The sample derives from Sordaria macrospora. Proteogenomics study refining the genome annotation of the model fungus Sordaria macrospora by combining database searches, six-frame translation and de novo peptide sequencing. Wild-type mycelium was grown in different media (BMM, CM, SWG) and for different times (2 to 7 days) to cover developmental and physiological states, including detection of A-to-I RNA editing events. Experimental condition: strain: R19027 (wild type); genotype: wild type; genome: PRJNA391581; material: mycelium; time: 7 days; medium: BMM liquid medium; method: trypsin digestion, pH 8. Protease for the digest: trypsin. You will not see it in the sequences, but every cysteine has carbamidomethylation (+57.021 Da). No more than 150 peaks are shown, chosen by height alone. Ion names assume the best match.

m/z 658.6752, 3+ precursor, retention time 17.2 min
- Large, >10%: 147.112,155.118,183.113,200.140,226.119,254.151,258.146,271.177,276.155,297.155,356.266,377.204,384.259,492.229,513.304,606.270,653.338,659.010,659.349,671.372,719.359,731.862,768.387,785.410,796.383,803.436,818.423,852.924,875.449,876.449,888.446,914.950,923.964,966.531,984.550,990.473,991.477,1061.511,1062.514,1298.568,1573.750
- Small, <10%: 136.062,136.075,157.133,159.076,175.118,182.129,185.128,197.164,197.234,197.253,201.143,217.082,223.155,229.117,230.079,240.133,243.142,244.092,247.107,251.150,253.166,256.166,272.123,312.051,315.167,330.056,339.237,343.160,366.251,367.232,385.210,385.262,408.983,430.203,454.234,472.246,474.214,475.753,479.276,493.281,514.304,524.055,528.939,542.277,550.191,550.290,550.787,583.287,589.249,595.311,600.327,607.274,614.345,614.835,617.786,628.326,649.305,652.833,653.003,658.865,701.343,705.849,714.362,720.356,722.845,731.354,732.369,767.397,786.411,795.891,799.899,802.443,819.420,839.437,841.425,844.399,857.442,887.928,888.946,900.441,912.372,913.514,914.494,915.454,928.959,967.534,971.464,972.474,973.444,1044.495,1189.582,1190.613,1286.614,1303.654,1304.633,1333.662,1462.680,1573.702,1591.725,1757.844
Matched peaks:
147.112 → y1 +K
276.155 → y2 +E
377.204 → y3 +T
492.229 → y4 +D
606.270 → y5 +N
719.359 → y6 +L
818.423 → y7 +V
875.449 → y8 +G
990.473 → y9 +D
1061.511 → y10 +A
1189.582 → y11 +K
595.311 → y11^2+
1303.654 → y12 +N
731.354 → y14^2+ +SA
795.891 → y15^2+ +E
887.928 → y17^2+ +AI
200.140 → b2 +KA
271.177 → b3 +A
384.259 → b4 +I
513.304 → b5 +E
600.327 → b6 +S
671.372 → b7 +A
785.410 → b8 +N
913.514 → b9 +K
984.550 → b10 +A
550.290 → b11^2+ +D
628.326 → b13^2+ +GV
258.146 → y2-18
474.214 → y4-18
589.249 → y5-17
701.343 → y6-18
857.442 → y8-18
972.474 → y9-18
973.444 → y9-17
1044.495 → y10-17
1286.614 → y12-17
722.845 → y14-17^2+
1573.750 → y15-17
1757.844 → y17-17
914.950 → y18-17^2+
182.129 → b2-18
183.113 → b2-17
253.166 → b3-18
254.151 → b3-17
366.251 → b4-18
367.232 → b4-17
767.397 → b8-18
768.387 → b8-17
966.531 → b10-18
841.425 → b17-17^2+
356.266 → a4
653.003 → precursor-17^3+
157.133 → int AI-28
159.076 → int SA
185.128 → int AI
217.082 → int ES
230.079 → int ND
244.092 → int ADG
256.166 → int AAI
272.123 → int DGV
315.167 → int KAD
343.160 → int LND
385.210 → int AAIE
201.143 → b2 isotope
385.262 → b4 isotope
514.304 → b5 isotope
607.274 → y5 isotope
786.411 → b8 isotope
819.420 → y7 isotope
876.449 → y8 isotope
915.454 → y18-17^2+ isotope
967.534 → b10-18 isotope
991.477 → y9 isotope
1062.514 → y10 isotope
First choice: KAAIESANKADGVLNDTEK
Est. probability: 99%
Elemental formula: C82H140N24O32
From protein: Iron-sulfur cluster biogenesis chaperone, mitochondrial (SMACR_03781, A0A8S8ZHR6)
Position in protein: 568-586
Protein's organism: Sordaria macrospora
Order not fixed by the main ion series: K1-A2